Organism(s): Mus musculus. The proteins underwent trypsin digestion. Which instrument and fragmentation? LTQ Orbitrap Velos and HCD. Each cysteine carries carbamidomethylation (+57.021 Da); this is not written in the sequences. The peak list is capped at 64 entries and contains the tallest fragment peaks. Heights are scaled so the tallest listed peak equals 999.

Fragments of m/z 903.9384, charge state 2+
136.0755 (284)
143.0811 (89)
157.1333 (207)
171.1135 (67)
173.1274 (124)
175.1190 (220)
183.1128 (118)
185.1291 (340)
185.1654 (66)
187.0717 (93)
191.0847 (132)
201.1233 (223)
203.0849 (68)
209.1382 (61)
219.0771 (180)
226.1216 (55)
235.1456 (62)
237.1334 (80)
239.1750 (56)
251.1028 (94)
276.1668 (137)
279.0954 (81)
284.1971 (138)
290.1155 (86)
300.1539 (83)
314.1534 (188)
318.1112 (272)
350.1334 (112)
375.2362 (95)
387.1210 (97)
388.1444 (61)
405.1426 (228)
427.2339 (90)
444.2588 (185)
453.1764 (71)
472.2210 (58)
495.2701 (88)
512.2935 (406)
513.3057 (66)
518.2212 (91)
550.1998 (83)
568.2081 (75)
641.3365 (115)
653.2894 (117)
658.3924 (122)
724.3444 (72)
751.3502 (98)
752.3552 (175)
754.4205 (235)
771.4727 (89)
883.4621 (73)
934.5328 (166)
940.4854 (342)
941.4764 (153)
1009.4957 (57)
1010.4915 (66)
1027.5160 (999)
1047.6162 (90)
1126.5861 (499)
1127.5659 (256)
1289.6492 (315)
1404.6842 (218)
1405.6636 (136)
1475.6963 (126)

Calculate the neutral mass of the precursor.
Using (m/z − 1.00728) × 2, the mass is 1805.862 Da.

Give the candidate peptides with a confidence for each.
ISMADYVSGELEHVTR [0.99]

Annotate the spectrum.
{"immonium Y": 136.0755, "a2": 173.1274, "y1": 175.1190, "b2-18": 183.1128, "int(AD)": 187.0717, "b2": 201.1233, "int(MA)": 203.0849, "int(HV-28)": 209.1382, "int(HV)": 237.1334, "int(DY-28)": 251.1028, "y2": 276.1668, "int(DY)": 279.0954, "int(SMA)": 290.1155, "int(GEL)": 300.1539, "b3-18": 314.1534, "int(MAD)": 318.1112, "int(ADY)": 350.1334, "y3": 375.2362, "int(SMAD)": 405.1426, "y4-17": 495.2701, "y4": 512.2935, "y5": 641.3365, "y6": 754.4205, "y7": 883.4621, "y8": 940.4854, "y9-17": 1010.4915, "y9": 1027.5160, "y10": 1126.5861, "y11": 1289.6492, "y12": 1404.6842}
Probably mixed in: ALVIGEVTSGGCQPPQTYHVDDTHLYITIPTAR (4+), giving b2 185.1291, b3 284.1971, y4 444.2588, y6 658.3924, y7 771.4727, y8 934.5328, y9 1047.6162